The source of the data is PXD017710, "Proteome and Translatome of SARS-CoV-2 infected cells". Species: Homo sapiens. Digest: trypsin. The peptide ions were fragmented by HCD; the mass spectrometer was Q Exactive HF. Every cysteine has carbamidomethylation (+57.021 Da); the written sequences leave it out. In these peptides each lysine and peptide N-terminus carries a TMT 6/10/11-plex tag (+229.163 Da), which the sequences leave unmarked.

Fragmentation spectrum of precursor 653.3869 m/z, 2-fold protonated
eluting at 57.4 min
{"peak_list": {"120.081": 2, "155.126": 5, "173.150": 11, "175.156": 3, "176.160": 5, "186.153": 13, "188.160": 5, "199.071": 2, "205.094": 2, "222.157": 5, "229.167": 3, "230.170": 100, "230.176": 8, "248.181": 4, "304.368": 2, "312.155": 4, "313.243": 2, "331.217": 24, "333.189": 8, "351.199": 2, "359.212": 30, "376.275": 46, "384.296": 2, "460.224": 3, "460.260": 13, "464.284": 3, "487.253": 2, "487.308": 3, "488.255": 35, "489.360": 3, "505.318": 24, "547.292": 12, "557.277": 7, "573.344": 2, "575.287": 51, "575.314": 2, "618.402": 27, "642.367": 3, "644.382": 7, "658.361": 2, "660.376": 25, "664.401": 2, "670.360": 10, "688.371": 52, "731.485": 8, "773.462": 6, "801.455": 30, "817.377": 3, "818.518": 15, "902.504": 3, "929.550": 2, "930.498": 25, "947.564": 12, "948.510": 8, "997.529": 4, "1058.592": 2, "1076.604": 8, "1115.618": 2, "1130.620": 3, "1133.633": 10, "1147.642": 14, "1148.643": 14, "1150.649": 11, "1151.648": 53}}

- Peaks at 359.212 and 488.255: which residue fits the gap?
  The spacing comes out at 129.043. That corresponds to glutamate (E), residue mass 129.043.

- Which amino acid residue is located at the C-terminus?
  That is lysine (K).

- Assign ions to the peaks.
  * 376.275 = y1
* 505.318 = y2
* 618.402 = y3
* 731.485 = y4
* 818.518 = y5
* 947.564 = y6
* 359.212 = b1
* 488.255 = b2
* 575.287 = b3
* 688.371 = b4
* 801.455 = b5
* 930.498 = b6
* 487.308 = y2-H2O
* 929.550 = y6-H2O
* 557.277 = b3-H2O
* 670.360 = b4-H2O
* 331.217 = a1
* 460.260 = a2
* 547.292 = a3
* 660.376 = a4
* 773.462 = a5
* 902.504 = a6
* 644.382 = precursor-H2O++
* 230.170 = whole tag

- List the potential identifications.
  EESLLEK
Confidence in the match: fairly confident, 95%
Close rivals: none

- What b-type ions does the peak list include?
  b1, b2, b3, b4, b5 and b6.

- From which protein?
  Integrator complex subunit 8 (INTS8, Q75QN2), residues 30 to 36; the same sequence is also encoded elsewhere (other genes: 2).

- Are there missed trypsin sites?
  No, none.